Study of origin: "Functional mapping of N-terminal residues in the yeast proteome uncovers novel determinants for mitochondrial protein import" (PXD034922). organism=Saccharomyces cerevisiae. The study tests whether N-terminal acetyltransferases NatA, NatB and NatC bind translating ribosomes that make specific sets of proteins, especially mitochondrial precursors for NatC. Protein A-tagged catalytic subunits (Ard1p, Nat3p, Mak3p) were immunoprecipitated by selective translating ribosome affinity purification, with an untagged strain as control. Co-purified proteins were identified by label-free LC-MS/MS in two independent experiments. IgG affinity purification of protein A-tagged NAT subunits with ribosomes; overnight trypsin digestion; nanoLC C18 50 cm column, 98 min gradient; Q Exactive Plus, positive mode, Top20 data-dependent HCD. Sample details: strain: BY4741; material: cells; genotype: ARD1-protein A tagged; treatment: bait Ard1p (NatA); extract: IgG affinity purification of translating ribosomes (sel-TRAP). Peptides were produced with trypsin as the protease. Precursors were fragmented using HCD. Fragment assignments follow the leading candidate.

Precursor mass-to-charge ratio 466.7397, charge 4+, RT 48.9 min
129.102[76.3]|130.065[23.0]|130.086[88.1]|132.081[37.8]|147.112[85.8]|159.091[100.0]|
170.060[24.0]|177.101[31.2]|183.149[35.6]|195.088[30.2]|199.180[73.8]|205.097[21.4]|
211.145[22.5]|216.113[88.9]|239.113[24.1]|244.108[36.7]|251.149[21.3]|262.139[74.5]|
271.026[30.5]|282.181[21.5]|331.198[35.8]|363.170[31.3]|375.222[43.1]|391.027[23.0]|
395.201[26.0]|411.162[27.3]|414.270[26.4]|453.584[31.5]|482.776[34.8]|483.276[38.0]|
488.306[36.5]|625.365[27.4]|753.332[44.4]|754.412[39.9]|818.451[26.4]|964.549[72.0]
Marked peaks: {"147.112": "y1", "262.139": "y2", "375.222": "y3", "488.306": "y4", "625.365": "y5", "754.412": "y6", "964.549": "y8", "482.776": "y8^2", "453.584": "y12^3", "205.097": "b2", "129.102": "y1-18", "130.086": "y1-17", "177.101": "a2", "183.149": "int PI-28", "195.088": "int HG", "211.145": "int PI", "216.113": "int GW-28", "239.113": "int TH", "244.108": "int GW", "251.149": "int HI", "395.201": "int THGV", "411.162": "int DTHG", "159.091": "Imm-W", "483.276": "y8^2 13C"}
What it could be: {"FGWDTHGVPIEHIIDK": "99%"}
Elemental formula: C87H126N22O24
Calculated monoisotopic mass: 1862.9315 Da
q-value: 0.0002
Protein match: Isoleucine--tRNA ligase, cytoplasmic (ILS1, P09436)
Taxon: Saccharomyces cerevisiae
Observed mass: 1862.930 Da